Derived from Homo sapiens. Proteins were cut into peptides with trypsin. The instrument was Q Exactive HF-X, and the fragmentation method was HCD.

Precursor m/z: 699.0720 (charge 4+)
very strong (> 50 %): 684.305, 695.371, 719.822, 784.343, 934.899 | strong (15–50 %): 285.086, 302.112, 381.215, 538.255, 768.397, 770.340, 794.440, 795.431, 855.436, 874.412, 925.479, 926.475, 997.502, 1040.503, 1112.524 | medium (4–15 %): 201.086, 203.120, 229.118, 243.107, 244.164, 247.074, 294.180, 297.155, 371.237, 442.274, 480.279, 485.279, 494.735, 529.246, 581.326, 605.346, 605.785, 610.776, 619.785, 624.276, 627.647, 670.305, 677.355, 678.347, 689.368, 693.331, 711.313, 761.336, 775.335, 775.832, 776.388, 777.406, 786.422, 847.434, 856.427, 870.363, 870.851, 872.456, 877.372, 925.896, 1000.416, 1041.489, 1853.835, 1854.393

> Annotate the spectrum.
294.180	y2+ +FK
381.215	y3+ +S
480.279	y4+ +V
581.326	y5+ +T
695.371	y6+ +N
794.440	y7+ +V
925.479	y8+ +M
1040.503	y9+ +D
624.276	b6+
761.336	b7+ +H
874.412	b8+ +L
494.735	b9++ +N
538.255	b10++ +S
619.785	b11++ +Y
684.305	b12++ +E
719.822	b13++ +A
784.343	b14++ +E
877.372	b15++ +W
934.899	b16++ +D
1000.416	b17++ +M
677.355	y6-H2O+
678.347	y6-NH3+
777.406	y7-NH3+
856.427	b8-H2O+
529.246	b10-H2O++
610.776	b11-H2O++
711.313	b13-NH3++
775.335	b14-H2O++
775.832	b14-NH3++
925.896	b16-H2O++
201.086	internal EA
247.074	internal DM
302.112	internal WD

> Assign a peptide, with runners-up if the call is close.
GHRGSEHLNSYEAEWDMVNTVSFK [almost certain]

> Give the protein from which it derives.
TBC1 domain family member 15 (TBC1D15, Q8TC07), residues 84 to 107.

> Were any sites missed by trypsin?
1, on the C-terminal side of R3.